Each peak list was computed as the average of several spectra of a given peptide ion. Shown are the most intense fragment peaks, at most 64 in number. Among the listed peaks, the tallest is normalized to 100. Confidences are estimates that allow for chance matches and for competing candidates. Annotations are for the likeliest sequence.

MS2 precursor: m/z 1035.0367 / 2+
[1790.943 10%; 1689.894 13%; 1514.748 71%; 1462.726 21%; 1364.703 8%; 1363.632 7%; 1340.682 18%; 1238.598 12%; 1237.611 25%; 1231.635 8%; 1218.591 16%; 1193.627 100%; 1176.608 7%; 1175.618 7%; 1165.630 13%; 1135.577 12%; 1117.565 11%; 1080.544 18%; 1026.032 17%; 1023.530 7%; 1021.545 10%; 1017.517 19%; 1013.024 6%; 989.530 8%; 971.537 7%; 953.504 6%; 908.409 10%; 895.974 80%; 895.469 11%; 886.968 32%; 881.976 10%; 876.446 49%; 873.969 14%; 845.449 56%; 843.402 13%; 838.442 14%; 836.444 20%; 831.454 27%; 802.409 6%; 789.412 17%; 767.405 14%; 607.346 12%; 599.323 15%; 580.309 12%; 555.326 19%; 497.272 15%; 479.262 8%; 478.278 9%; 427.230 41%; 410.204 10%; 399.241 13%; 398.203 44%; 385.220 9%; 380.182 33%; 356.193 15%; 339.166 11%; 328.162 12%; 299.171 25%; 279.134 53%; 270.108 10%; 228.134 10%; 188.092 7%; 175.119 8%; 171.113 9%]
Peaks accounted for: 279.134 (y2), 380.182 (y3), 607.346 (y5), 876.446 (y8), 989.530 (y9), 1231.635 (y12), 1514.748 (y15), 171.113 (b2), 299.171 (b3), 356.193 (b4), 427.230 (b5), 555.326 (b6), 838.442 (b9), 895.469 (b10), 1080.544 (b12), 1193.627 (b13), 1462.726 (b16), 1689.894 (b18), 845.449 (b18²⁺), 1790.943 (b19), 895.974 (b19²⁺), 339.166 (b4-NH3), 410.204 (b5-NH3), 1175.618 (b13-H2O), 1176.608 (b13-NH3), 836.444 (b18-H2O²⁺), 886.968 (b19-H2O²⁺), 399.241 (a5), 1165.630 (a13), 1026.032 (precursor-H2O²⁺), 270.108 (PGD internal), 328.162 (AQGA internal), 385.220 (QGAK internal), 398.203 (PGDK internal), 497.272 (PGDKV internal)
Suggested sequence: VAQGAKPGEGGQLPGDKVTPY
Reliability: 0.99
Other possibilities: none found
Modifications: none; Calculated mass: 2068.0589 Da; Matched intensity: 72%; Cleavages seen: 12 of 20; Protein match: Glutamate synthase [NADPH] large chain (gltB, P09831); Protein positions: 932-952

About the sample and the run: Organism: Escherichia coli. Fragmentation | HCD.